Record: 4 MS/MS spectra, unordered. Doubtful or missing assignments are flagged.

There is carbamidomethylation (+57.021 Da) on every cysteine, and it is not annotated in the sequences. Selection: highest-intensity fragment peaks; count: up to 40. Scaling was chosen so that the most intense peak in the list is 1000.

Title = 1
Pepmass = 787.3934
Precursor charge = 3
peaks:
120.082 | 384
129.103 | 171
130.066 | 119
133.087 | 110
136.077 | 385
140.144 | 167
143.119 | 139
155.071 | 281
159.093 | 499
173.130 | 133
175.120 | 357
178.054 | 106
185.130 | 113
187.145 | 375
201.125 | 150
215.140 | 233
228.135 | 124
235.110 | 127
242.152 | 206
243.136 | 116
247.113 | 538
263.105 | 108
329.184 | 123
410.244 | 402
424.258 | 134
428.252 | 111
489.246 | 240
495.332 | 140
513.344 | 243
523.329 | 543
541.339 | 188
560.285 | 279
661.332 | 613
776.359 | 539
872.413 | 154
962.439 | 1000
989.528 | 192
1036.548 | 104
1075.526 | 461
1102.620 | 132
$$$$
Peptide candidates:
  TLNVDNSQVALQLWDTAGQER picked at isotope +2	probable, 85%
  TLNVDNSQVALQ(deam)LWDTAGQER picked at isotope +1	unlikely, 5%
Peak identities, assuming the first: 159.093 immonium W; 175.120 y1; 185.130 int(AL); 187.145 a2; 215.140 b2; 228.135 int(LN); 242.152 int(LQ); 329.184 b3; 410.244 b4-H2O; 428.252 b4; 489.246 y4; 560.285 y5; 661.332 y6; 776.359 y7; 872.413 b8; 962.439 y8; 1075.526 y9

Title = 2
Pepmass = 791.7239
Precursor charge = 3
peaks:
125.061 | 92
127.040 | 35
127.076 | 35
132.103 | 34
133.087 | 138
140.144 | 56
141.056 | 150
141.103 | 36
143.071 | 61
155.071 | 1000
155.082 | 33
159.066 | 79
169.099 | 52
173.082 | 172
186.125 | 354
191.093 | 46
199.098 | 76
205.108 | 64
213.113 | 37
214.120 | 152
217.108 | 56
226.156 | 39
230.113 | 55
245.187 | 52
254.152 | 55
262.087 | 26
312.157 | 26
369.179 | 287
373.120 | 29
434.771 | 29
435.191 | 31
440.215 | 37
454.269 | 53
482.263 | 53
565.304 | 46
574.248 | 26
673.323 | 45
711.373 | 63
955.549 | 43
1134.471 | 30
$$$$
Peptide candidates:
  NVSTGDVNVEM(ox)NAAPGVDLTQLL	probable, 90%
Peak identities: 132.103 y1; 186.125 a2; 214.120 b2; 245.187 y2; 574.248 b6; 673.323 b7; 955.549 y9

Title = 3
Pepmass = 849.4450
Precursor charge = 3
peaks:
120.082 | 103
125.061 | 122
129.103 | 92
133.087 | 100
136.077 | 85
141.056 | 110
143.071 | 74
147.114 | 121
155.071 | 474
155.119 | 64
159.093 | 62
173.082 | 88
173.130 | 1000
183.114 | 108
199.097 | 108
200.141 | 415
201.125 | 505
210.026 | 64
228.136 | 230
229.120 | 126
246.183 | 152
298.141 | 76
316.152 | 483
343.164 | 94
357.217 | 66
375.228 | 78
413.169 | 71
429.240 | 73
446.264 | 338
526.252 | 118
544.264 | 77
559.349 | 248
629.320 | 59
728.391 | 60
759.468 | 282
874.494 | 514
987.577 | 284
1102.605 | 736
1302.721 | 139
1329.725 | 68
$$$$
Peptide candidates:
  TSVVLSMDNNRNLDLDSIIAEVK	probable, 85%
Peak identities: 129.103 y1-H2O; 147.114 y1; 246.183 y2; 298.141 int(LDS-H2O); 316.152 int(LDS); 343.164 int(NLD); 357.217 y3-H2O; 375.228 y3; 429.240 y4-NH3; 446.264 y4; 559.349 y5; 759.468 y7; 874.494 y8; 987.577 y9; 1102.605 y10; 1329.725 y12

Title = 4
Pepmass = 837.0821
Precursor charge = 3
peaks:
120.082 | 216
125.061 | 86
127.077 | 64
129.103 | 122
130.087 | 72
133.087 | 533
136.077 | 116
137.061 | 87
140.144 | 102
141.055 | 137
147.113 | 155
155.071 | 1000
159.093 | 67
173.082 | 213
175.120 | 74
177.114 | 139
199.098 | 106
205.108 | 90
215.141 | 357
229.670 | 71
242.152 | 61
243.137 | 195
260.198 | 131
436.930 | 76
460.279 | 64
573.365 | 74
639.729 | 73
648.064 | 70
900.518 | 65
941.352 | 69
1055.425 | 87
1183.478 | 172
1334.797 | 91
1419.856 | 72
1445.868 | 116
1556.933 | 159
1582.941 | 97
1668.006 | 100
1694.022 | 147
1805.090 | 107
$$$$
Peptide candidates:
  LEGDSTDLSDQIAELQAQIAELK with a sodium ion in place of a proton (+21.982 Da) (unlocalised)	possible, 40%
Peak identities: 129.103 y1-H2O; 130.087 y1-NH3; 147.113 y1; 215.141 a2; 243.137 b2; 260.198 y2; 460.279 y4; 573.365 y5; 900.518 y8; 1055.425 b10; 1183.478 b11

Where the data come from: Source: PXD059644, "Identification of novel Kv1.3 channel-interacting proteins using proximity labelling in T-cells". The sample was obtained from Homo sapiens. Proximity-labelling proteomics to find proteins interacting with the Kv1.3 potassium channel in Jurkat T cells. TurboID was fused to the N or C terminus of Kv1.3, or to a C-terminal fusion lacking the PDZ-binding motif, and stably expressed. Biotinylated proteins (streptavidin pull-down) and whole-cell proteomes were compared with untransduced control cells (n=3 per group). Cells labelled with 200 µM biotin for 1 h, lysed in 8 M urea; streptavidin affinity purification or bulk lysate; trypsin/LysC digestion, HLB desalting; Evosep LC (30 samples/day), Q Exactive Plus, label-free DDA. Protease for the digest: trypsin. These are deconvoluted peaks, so an ion of higher charge, the precursor included, can appear at its 1+ m/z.